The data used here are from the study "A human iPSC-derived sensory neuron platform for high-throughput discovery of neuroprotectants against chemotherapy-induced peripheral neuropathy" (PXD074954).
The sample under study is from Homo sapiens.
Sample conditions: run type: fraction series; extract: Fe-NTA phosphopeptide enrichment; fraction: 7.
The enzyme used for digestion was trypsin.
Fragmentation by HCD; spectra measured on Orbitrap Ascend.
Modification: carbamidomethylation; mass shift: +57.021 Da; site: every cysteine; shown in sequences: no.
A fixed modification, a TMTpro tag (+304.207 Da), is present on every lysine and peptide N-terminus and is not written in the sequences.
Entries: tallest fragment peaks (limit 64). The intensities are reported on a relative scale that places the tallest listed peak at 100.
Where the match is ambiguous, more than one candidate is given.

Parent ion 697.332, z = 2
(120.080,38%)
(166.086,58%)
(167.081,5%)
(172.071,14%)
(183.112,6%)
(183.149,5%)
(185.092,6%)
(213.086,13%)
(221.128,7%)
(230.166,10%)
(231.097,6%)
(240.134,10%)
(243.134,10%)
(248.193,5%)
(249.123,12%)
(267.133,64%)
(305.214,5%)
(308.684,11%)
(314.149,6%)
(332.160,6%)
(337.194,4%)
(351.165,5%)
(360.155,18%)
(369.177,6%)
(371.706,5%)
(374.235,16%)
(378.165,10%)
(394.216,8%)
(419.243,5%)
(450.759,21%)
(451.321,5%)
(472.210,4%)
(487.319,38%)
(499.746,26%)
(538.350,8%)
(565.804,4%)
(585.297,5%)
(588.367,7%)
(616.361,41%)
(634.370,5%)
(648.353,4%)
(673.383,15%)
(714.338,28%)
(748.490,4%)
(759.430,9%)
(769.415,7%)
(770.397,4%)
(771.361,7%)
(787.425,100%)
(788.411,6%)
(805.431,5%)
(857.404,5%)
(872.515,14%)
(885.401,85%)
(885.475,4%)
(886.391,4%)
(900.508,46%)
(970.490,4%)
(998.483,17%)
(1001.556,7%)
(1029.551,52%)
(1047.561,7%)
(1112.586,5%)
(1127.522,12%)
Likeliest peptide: S[Phospho]LEGNLETF
Confidence in the match: firm
Modified residues: phosphorylation on S1
Calculated mass: 1392.6499 Da
Share of listed intensity explained: 70%
Cleavages seen: 8 of 8
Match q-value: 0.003
Protein match: Nestin (NES, P48681)
Location: 638-646
Species: Homo sapiens
Cleavage: one end was not made by the enzyme
Ion assignments: 120.080 [imm(F)] | 166.086 [y1] | 172.071 [int(GN)] | 213.086 [int(ET-H2O)] | 231.097 [int(ET)] | 243.134 [int(LE)] | 249.123 [y2-H2O] | 267.133 [y2] | 305.214 [intact tag] | 378.165 [y3-H2O] | 472.210 [b1] | 487.319 [b2-H3PO4] | 585.297 [b2] | 616.361 [b3-H3PO4] | 673.383 [b4-H3PO4] | 714.338 [b3] | 771.361 [b4] | 787.425 [b5-H3PO4] | 857.404 [a5] | 885.401 [b5] | 900.508 [b6-H3PO4] | 970.490 [a6] | 998.483 [b6] | 1029.551 [b7-H3PO4] | 1127.522 [b7]